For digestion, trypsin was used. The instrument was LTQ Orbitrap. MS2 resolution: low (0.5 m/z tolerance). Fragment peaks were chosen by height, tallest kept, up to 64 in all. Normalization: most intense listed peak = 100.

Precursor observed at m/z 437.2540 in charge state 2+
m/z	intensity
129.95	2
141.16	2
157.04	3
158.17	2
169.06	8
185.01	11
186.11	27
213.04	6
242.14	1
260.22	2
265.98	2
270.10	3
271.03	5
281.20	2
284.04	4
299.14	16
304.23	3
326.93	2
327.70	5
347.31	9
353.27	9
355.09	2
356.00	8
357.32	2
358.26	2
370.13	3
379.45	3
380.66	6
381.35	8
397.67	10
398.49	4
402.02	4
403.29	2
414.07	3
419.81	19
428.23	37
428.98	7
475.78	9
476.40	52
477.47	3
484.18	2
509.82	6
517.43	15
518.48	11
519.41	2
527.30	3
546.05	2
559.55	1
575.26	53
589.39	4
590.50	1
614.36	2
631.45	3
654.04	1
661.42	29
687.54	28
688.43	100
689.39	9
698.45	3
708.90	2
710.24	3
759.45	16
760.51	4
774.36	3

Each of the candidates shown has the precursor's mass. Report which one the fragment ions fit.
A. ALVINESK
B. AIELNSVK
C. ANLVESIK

The peptide is ANLVESIK (C). The b and y ion matches total 7 for A, 3 for B and 11 for C.

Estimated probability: 99%
Annotated peaks: y2 (260.22) | y3 (347.31) | y4 (476.40) | y5 (575.26) | y6 (688.43) | b2 (186.11) | b3 (299.14) | b5 (527.30) | b6 (614.36) | b2-NH3 (169.06) | b3-H2O (281.20) | b4-NH3 (381.35) | a3 (271.03) | precursor-H2O++ (428.23) | y4 isotope (477.47) | y6 isotope (689.39)